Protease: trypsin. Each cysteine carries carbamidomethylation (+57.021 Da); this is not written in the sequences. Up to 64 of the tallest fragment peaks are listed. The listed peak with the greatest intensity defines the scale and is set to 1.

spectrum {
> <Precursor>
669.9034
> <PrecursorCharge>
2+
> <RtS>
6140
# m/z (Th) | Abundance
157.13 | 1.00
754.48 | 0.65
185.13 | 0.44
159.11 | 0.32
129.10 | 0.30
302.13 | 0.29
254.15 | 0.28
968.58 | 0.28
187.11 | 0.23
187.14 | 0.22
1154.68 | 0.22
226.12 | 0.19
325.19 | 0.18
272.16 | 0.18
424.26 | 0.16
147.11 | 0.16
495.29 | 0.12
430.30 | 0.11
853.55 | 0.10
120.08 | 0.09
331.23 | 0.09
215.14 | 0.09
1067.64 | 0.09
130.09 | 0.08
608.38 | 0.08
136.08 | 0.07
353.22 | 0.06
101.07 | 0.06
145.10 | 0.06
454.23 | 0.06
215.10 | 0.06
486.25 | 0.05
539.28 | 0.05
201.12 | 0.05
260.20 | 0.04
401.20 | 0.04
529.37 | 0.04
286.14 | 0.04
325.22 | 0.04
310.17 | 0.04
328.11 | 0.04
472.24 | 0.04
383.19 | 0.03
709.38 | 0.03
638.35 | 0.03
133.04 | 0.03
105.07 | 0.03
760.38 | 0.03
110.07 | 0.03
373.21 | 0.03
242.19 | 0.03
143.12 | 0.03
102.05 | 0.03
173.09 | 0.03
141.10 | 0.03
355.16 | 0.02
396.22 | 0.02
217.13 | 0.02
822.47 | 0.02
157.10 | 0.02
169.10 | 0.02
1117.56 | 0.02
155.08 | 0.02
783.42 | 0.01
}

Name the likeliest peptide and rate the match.
AISVDVPQVVALK (confident, 99%)

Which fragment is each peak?
101.07 [Imm-Q], 129.10 [y1-H2O], 130.09 [y1-NH3], 147.11 [y1], 157.13 [a2], 159.11 [int SV-CO], 169.10 [int SV-H2O], 185.13 [b2], 187.11 [int SV], 201.12 [int IS], 215.10 [int VD], 226.12 [int PQ], 242.19 [y2-H2O], 254.15 [b3-H2O], 260.20 [y2], 272.16 [b3], 302.13 [int SVD], 325.19 [int VPQ], 331.23 [y3], 353.22 [b4-H2O], 401.20 [int SVDV], 424.26 [int VPQV], 430.30 [y4], 486.25 [b5], 495.29 [int PQVVA], 529.37 [y5], 608.38 [int PQVVAL], 754.48 [y7], 853.55 [y8], 968.58 [y9], 1067.64 [y10], 1154.68 [y11]

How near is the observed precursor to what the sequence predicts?
The m/z calculates to 669.9032, so the error is +0.3 ppm.

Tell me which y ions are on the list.
y1, y2, y3, y4, y5, y7, y8, y9, y10 and y11.

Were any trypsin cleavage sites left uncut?
No.

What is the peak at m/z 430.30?
mz=430.30; ion=y4; description=the last 4 residues (VALK), charge 1+